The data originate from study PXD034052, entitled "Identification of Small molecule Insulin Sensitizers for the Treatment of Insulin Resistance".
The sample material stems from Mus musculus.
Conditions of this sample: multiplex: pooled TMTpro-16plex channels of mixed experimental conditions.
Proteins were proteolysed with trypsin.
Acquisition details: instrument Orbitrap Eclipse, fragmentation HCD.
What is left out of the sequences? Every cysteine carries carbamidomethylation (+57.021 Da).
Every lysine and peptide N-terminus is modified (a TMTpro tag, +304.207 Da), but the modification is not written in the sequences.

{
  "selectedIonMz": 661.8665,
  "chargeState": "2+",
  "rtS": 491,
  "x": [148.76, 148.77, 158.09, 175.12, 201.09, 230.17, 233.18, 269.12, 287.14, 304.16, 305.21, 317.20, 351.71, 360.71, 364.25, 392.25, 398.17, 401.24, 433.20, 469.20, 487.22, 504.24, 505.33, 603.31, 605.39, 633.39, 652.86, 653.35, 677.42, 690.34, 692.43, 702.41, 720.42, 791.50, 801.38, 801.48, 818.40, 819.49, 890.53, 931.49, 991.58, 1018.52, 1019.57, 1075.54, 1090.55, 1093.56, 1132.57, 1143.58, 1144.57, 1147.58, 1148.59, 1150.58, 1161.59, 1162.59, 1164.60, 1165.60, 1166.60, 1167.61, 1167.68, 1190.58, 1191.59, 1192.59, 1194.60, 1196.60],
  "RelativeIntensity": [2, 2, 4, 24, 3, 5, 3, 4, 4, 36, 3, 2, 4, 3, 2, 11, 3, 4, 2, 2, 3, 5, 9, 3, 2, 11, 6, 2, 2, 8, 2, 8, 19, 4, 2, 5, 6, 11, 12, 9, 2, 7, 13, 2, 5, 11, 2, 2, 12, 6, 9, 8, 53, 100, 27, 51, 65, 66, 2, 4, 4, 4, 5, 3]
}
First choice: SLQSVAEER
Assignment confidence: almost certain
Runners-up: none
Elemental formula: C49[13C]7H96N14[15N]2O20
Calculated monoisotopic mass: 1321.7162 Da
Explained intensity: 32%
Bond coverage: 8 of 8
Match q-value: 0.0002
Source protein: Large ribosomal subunit protein eL15 (Rpl15, Q9CZM2)
Residues: 97-105
Order not fixed by the main ion series: none
Fragment annotation:
158.09 y1-17
175.12 y1
287.14 y2-17
304.16 y2
305.21 tag ion
364.25 a1
392.25 b1
433.20 y3
487.22 y4-17
504.24 y4
505.33 b2
603.31 y5
605.39 a3
633.39 b3
652.86 precursor-18^2
653.35 precursor-17^2
690.34 y6
692.43 a4
702.41 b4-18
720.42 b4
791.50 a5
801.38 y7-17
801.48 b5-18
818.40 y7
819.49 b5
890.53 b6
931.49 y8
991.58 a7
1019.57 b7